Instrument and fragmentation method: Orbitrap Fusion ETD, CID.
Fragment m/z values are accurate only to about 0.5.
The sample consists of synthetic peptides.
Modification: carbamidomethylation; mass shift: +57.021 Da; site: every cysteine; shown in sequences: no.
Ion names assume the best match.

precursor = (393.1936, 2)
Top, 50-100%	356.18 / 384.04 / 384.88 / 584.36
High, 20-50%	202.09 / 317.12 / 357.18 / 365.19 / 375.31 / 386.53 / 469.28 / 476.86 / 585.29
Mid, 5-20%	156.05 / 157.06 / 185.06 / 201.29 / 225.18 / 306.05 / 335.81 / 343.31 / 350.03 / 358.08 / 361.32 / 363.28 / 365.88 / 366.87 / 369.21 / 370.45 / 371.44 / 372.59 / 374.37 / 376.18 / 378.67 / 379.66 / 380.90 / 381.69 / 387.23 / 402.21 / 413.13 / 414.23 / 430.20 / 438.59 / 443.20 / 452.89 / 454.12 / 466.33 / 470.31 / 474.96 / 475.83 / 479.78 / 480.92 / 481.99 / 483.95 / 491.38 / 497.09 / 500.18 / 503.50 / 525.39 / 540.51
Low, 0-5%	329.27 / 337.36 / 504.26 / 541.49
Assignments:
m/z 156.05: y1 +H
m/z 356.18: y3 +SI
m/z 469.28: y4 +I
m/z 584.36: y5 +D
m/z 202.09: b2 +SN
m/z 317.12: b3 +D
m/z 430.20: b4 +I
m/z 185.06: b2-NH3
m/z 413.13: b4-NH3
m/z 500.18: b5-NH3
m/z 402.21: a4
m/z 384.04: precursor-H2O++
m/z 357.18: y3 M+1
m/z 414.23: b4-NH3 M+1
m/z 470.31: y4 M+1
m/z 585.29: y5 M+1
Candidate: SNDISIH (high, 85%); alternatively NSDLSIH (very low, 10%)
Modifications: none; Monoisotopic mass: 784.3715 Da; Precursor mass error: +1.4 ppm; Intensity explained: 45%; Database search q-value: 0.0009; Observed mass: 784.373 Da; Order taken from the database: S1-N2, S5-I6